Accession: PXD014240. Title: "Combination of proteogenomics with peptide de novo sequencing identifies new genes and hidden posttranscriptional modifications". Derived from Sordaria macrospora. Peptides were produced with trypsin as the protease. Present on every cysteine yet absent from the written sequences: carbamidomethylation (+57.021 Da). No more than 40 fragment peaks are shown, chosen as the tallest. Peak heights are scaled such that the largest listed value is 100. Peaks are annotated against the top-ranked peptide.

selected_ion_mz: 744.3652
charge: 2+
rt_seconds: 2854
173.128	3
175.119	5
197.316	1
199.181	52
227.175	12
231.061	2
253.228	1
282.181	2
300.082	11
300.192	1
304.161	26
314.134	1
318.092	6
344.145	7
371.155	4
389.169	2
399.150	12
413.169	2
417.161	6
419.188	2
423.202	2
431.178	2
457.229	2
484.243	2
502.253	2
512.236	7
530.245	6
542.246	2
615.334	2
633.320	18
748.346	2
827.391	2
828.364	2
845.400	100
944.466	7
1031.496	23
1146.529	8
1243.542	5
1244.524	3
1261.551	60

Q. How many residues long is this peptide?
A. Peptide length = 13 residues.

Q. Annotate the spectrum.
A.
  175.119 y1
  304.161 y2
  419.188 y3
  633.320 y5
  748.346 y6
  845.400 y7
  423.202 y7²⁺
  944.466 y8
  1031.496 y9
  1146.529 y10
  1261.551 y11
  227.175 b2
  457.229 b4
  827.391 y7-H2O
  828.364 y7-NH3
  1243.542 y11-H2O
  1244.524 y11-NH3
  199.181 a2
  231.061 int(N(+0.98)D)
  300.082 int(N(+0.98)DS-H2O)
  314.134 int(PDT)
  318.092 int(N(+0.98)DS)
  344.145 int(IN(+0.98)D)
  417.161 int(N(+0.98)DSV)
  431.178 int(IN(+0.98)DS)
  542.246 int(PDTID)

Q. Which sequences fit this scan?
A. LIN(+0.98)DSVPDTIDER
P(correct): 0.99

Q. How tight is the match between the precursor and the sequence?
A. Expected m/z 744.3648; deviation +0.5 ppm.

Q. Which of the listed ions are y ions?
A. y1, y2, y3, y5, y6, y7, y8, y9, y10 and y11.